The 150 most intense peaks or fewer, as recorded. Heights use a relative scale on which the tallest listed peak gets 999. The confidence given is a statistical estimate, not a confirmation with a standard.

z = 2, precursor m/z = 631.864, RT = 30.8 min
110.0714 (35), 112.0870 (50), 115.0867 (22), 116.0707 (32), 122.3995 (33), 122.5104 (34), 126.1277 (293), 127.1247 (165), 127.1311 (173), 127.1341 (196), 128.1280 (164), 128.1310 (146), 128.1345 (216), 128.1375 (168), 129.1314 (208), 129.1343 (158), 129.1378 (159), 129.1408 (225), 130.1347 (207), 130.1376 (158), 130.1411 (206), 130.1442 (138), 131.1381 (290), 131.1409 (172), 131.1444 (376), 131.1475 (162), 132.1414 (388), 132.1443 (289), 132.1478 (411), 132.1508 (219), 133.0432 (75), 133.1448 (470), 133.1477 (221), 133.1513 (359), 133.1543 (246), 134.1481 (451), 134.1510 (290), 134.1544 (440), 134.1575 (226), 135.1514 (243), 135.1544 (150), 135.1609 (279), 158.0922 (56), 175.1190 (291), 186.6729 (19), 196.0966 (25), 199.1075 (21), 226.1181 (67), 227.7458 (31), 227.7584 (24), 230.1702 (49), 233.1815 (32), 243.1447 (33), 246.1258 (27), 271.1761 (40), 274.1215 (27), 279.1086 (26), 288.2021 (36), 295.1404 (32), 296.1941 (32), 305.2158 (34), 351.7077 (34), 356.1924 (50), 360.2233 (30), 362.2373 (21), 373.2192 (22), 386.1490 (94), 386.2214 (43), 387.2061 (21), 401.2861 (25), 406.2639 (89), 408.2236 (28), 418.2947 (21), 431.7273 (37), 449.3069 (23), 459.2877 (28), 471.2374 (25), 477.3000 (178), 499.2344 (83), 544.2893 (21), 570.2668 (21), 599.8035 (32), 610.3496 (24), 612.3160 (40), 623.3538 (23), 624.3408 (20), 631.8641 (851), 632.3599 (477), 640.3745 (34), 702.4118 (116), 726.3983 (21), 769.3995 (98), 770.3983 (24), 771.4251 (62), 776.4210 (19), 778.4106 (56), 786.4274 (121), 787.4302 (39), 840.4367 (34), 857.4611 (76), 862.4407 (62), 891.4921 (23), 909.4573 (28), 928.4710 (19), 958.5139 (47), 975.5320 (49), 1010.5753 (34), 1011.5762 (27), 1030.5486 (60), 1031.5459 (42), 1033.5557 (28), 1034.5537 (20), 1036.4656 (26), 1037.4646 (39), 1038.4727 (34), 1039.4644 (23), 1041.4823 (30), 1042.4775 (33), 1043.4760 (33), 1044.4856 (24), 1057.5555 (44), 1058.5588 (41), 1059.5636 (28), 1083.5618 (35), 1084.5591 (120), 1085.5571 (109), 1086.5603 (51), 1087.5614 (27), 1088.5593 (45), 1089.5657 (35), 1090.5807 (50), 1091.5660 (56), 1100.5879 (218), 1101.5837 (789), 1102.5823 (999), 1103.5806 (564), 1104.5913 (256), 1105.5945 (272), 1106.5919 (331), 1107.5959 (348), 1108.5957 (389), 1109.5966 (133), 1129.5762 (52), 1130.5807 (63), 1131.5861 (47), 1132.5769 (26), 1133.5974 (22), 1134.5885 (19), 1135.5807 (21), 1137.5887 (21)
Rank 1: [TMTpro]-TAPQC[Carbamidomethyl]LLR (very strong, 99%)
Modifications: a TMTpro tag on the N-terminus and carbamidomethylation on C5; Calculated monoisotopic mass: 1261.7137 Da; Explained intensity: 62%; Bond coverage: 6 of 7; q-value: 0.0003; Order not fixed by the main ion series: P3-Q4
Identified fragments: 175.12 y1 | 288.20 y2 | 401.29 y3 | 786.43 y6 | 857.46 y7 | 406.26 b1 | 477.30 b2 | 702.41 b4 | 862.44 b5 | 975.53 b6 | 158.09 y1-17 | 271.18 y2-17 | 544.29 y4-17 | 769.40 y6-17 | 840.44 y7-17 | 459.29 b2-18 | 449.31 a2 | 623.35 precursor-17^2+ | 631.86 precursor^2+ | 112.09 imm. R-17 | 133.04 imm. C(cam) | 305.22 intact tag | 126.13 reporter | 127.12 reporter | 127.13 reporter | 127.13 reporter | 128.13 reporter | 128.13 reporter | 128.13 reporter | 128.14 reporter | 129.13 reporter | 129.13 reporter | 129.14 reporter | 129.14 reporter | 130.13 reporter | 130.14 reporter | 130.14 reporter | 130.14 reporter | 131.14 reporter | 131.14 reporter | 131.14 reporter | 131.15 reporter | 132.14 reporter | 132.14 reporter | 132.15 reporter | 132.15 reporter | 133.14 reporter | 133.15 reporter | 133.15 reporter | 133.15 reporter | 134.15 reporter | 134.15 reporter | 134.15 reporter | 134.16 reporter | 135.15 reporter | 135.15 reporter | 135.16 reporter | 632.36 precursor^2+ isotope | 770.40 y6-17 isotope | 787.43 y6 isotope

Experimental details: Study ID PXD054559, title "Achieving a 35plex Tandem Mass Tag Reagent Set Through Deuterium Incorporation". The sample analysed here came from Homo sapiens. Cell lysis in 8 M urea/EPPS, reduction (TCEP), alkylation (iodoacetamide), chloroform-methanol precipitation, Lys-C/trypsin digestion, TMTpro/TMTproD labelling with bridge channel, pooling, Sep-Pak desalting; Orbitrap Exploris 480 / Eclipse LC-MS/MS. Recorded for this sample: material: cells. Enzyme used for proteolysis: trypsin. MS/MS fragmentation: HCD.